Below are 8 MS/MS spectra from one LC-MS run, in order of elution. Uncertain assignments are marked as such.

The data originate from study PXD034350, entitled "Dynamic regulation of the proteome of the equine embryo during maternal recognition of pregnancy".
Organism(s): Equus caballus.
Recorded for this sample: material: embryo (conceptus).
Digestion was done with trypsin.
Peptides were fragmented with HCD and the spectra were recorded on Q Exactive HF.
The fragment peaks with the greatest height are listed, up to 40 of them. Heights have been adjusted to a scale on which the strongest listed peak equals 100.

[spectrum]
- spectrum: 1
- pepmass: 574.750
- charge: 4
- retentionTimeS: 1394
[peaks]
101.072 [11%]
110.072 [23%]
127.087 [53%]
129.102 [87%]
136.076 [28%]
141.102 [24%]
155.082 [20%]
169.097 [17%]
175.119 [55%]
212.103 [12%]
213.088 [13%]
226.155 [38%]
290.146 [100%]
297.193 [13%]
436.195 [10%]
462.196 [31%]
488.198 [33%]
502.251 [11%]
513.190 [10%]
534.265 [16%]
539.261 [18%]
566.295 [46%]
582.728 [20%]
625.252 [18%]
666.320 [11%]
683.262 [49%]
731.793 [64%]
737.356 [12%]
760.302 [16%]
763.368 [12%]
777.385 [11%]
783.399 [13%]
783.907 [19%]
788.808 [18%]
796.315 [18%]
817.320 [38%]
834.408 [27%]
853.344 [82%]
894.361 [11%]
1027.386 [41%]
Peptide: no reliable match

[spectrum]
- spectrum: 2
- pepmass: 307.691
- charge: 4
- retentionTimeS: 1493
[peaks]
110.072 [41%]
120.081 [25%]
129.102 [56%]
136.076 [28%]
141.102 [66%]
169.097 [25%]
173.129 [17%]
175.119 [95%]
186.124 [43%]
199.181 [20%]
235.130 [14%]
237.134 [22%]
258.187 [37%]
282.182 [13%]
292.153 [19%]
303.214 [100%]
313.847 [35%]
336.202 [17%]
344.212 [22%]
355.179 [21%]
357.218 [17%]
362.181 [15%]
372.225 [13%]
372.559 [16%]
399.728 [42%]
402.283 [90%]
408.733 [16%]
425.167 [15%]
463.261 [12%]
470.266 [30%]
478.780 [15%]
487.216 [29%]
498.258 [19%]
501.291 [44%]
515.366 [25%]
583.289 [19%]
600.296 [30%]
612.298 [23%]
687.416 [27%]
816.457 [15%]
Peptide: LIK[+57.0215]EGDIVKR
Estimated confidence: possible
Not ruled out: [+57.0215]-LIKEGDIVKR, possible
The doubt is over which residue is modified.
Fragment assignments (best match): 303.214 [y2] | 175.119 [y1] | 402.283 [y3] | 501.291 [y8 2+] | 399.728 [y7-H2O 2+] | 258.187 [y4 2+] | 487.216 [int K[+57.0215]EGD] | 687.416 [y6] | 515.366 [y4] | 344.212 [y6 2+] | 199.181 [a2] | 372.559 [y9 3+ isotope] | 408.733 [y7 2+] | 816.457 [y7] | 372.225 [y9 3+]

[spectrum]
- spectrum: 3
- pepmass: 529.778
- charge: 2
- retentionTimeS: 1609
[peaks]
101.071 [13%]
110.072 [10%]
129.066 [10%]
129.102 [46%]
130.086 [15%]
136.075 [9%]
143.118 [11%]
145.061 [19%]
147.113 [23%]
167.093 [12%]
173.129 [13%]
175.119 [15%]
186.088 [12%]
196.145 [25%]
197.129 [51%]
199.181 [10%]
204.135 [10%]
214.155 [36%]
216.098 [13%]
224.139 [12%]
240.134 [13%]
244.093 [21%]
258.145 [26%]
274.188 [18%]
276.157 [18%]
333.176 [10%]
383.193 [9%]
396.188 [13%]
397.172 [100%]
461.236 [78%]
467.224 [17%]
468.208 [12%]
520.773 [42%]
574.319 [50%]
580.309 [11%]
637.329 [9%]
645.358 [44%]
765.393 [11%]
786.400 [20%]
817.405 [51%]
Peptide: QLD[+57.0215]ALGQEK
Estimated confidence: probable
Calculated mass: 1057.5404 Da
Protein: Keratin, type II cytoskeletal 8 (KRT8, A0A5F5PVN6)
Residues whose order the peaks leave open: Q1-L2, G6-Q7
Fragment assignments: 397.172 [b3-NH3] | 461.236 [y4] | 817.405 [y7] | 574.319 [y5] | 129.102 [y1-H2O] | 645.358 [y6] | 520.773 [precursor-H2O 2+] | 214.155 [a2] | 258.145 [y2-H2O] | 147.113 [y1] | 244.093 [int D[+57.0215]A] | 276.157 [y2] | 467.224 [b4-H2O] | 130.086 [y1-NH3] | 101.071 [a1] | 396.188 [b3-H2O] | 216.098 [int D[+57.0215]A-CO] | 224.139 [b2-H2O] | 186.088 [int GQ] | 468.208 [b4-NH3] | 580.309 [b5-H2O] | 765.393 [b7-H2O] | 637.329 [b6-H2O]

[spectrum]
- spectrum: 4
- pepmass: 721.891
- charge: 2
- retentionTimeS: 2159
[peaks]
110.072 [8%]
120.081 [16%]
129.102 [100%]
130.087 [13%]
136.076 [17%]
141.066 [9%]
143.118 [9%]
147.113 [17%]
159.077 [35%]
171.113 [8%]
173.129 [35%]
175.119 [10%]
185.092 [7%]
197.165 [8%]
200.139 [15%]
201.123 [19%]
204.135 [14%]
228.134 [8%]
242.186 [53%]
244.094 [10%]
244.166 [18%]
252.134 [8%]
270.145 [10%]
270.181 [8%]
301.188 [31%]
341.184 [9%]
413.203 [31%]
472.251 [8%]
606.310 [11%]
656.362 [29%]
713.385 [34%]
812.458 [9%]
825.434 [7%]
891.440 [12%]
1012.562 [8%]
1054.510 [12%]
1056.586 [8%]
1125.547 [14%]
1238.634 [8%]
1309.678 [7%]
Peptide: SLETSLVPLSD[+57.0215]PK
Estimated confidence: likely
Fragment assignments: 129.102 [y1-H2O] | 173.129 [a2] | 713.385 [y6] | 413.203 [b4-H2O] | 201.123 [b2] | 244.166 [y2] | 147.113 [y1] | 130.087 [y1-NH3] | 812.458 [y7] | 1012.562 [y9]

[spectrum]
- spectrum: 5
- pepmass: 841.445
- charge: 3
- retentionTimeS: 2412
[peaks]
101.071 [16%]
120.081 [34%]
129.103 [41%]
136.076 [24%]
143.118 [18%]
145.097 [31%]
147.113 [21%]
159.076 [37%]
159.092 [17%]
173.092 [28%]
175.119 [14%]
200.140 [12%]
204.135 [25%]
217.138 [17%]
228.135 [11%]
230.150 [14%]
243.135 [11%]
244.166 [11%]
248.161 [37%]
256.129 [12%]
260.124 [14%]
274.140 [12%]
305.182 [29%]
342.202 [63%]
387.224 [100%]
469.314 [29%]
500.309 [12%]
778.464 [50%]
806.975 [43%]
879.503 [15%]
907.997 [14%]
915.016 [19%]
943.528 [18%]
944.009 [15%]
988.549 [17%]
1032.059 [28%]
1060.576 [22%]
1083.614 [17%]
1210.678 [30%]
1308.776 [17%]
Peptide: TATE[+57.0215]SFASDPILYRPVAVALDTK
Estimated confidence: unlikely
Fragment assignments: 778.464 [y14 2+] | 129.103 [y1-H2O] | 248.161 [y2] | 120.081 [immonium F] | 145.097 [a2] | 173.092 [b2] | 1032.059 [y19 2+] | 136.076 [immonium Y] | 147.113 [y1] | 915.016 [y17 2+] | 988.549 [y18 2+] | 879.503 [y16 2+] | 230.150 [y2-H2O] | 256.129 [b3-H2O] | 274.140 [b3]

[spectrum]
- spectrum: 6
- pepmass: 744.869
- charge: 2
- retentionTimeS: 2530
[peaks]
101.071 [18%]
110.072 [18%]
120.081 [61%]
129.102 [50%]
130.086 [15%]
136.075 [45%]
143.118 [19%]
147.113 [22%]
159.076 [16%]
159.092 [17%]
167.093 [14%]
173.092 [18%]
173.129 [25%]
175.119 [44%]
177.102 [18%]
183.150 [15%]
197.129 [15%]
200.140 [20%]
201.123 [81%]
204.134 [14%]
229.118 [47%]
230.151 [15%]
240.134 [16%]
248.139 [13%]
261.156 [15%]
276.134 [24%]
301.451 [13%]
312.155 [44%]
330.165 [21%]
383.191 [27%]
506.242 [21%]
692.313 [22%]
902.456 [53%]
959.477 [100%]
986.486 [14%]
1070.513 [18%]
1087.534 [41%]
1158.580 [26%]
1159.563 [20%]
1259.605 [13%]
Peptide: DLTAQGPLWEMAR as its M+1 isotope
Estimated confidence: confident
Calculated mass: 1486.7238 Da
Protein: Estradiol 17-beta-dehydrogenase (HSD17B1, A0A5K1UDC8)
Residues whose order the peaks leave open: D1-L2, P7-L8, E10-A12
Fragment assignments: 959.477 [y8] | 201.123 [a2] | 902.456 [y7] | 229.118 [b2] | 312.155 [b3-H2O] | 175.119 [y1] | 1087.534 [y9] | 383.191 [b4-H2O] | 1158.580 [y10] | 692.313 [y5] | 506.242 [y4] | 330.165 [b3] | 101.071 [immonium Q] | 1070.513 [y9-NH3] | 173.092 [int TA] | 159.092 [immonium W]

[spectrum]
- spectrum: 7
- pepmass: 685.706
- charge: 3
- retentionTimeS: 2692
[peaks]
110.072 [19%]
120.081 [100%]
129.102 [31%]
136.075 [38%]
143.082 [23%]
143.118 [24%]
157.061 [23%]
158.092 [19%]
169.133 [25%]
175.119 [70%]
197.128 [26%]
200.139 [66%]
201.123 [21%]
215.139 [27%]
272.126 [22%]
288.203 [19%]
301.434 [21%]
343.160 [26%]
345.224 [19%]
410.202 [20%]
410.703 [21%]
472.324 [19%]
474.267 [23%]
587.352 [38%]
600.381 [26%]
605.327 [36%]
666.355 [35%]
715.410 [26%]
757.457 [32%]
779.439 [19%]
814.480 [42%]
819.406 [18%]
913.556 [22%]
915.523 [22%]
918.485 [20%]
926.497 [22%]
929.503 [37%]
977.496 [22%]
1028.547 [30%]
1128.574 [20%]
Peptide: AAELIANSLATAGDGLIE[+57.0215]LR
Estimated confidence: possible
Fragment assignments: 175.119 [y1] | 587.352 [y4] | 929.503 [y8] | 757.457 [y6] | 343.160 [int GDGL] | 143.082 [b2] | 474.267 [y3] | 272.126 [b3] | 288.203 [y2] | 158.092 [y1-NH3]

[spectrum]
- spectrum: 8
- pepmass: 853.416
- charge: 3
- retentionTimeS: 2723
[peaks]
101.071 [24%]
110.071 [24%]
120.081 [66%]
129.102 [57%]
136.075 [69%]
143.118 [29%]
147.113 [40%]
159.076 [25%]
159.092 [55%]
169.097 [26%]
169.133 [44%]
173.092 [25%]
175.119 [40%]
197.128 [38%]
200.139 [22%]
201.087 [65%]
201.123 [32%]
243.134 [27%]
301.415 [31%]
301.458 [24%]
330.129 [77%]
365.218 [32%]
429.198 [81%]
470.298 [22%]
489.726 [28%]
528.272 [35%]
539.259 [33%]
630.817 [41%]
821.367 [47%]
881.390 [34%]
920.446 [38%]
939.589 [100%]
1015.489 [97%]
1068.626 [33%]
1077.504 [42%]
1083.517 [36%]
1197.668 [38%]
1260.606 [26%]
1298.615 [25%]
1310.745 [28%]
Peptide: AEEVVPPAVYGFSQYVC[+57.0215]DQTGLK as its M+1 isotope
Estimated confidence: probable
Calculated mass: 2556.2206 Da
Protein: MICOS complex subunit MIC13 (MICOS13, F6R4Q2)
Residues whose order the peaks leave open: A1-E2, P6-F12, S13-Q14, V16-L22
Fragment assignments: 1015.489 [y18 2+] | 429.198 [b4] | 330.129 [b3] | 136.075 [immonium Y] | 120.081 [immonium F] | 201.087 [b2] | 129.102 [y1-H2O] | 169.133 [int VP-CO] | 147.113 [y1] | 197.128 [int VP] | 920.446 [y8] | 1083.517 [y9] | 528.272 [b5] | 365.218 [int VPPA] | 201.123 [y4-NH3 2+] | 169.097 [int PA] | 1298.615 [y11] | 159.076 [int TG] | 173.092 [a2] | 101.071 [immonium Q]